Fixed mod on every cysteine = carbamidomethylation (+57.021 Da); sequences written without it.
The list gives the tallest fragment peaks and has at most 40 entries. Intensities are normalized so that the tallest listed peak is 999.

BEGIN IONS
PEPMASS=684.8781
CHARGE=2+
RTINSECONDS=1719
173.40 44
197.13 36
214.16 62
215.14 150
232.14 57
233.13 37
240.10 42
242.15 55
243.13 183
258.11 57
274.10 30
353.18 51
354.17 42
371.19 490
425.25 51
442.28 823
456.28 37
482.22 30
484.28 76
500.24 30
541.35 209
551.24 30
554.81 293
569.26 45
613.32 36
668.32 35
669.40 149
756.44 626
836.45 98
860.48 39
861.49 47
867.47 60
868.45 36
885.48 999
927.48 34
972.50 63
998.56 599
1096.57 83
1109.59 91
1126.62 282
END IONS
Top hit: LEQIESQVPLGR - 0.99
Modified residues: none | Calculated mass: 1367.7409 Da | Precursor mass error: +0.6 ppm | Explained intensity: 90% | Bond coverage: 8 of 11 | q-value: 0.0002 | Source protein: 3-oxoacyl-[acyl-carrier-protein] reductase FabG1 (fabG12, A0A0D8FS18) | Residues: 188-199 | Stretches of unproven order: L1-E2, P9-L10, G11-R12
Peak annotations: 197.13 is internal-VP, 214.16 is internal-QI-CO, 215.14 is a2, 232.14 is y2, 240.10 is internal-EQ-H2O, 242.15 is internal-QI, 243.13 is b2, 258.11 is internal-EQ, 353.18 is b3-H2O, 354.17 is b3-NH3, 371.19 is b3, 425.25 is y4-NH3, 442.28 is y4, 456.28 is a4, 484.28 is b4, 541.35 is y5, 554.81 is y10-H2O 2+, 613.32 is b5, 669.40 is y6, 756.44 is y7, 867.47 is y8-H2O, 868.45 is y8-NH3, 885.48 is y8, 927.48 is b8, 998.56 is y9, 1109.59 is y10-NH3, 1126.62 is y10

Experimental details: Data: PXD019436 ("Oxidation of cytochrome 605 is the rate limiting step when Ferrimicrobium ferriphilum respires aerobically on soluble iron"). Source organism: Ferrimicrobium acidiphilum DSM 19497. Recorded for this sample: run type: fraction series; strain: DSM 19497; material: cells; fraction: basic reverse phase fraction 07. Protease used: trypsin. Peptides were fragmented with HCD and the spectra were recorded on Orbitrap Fusion.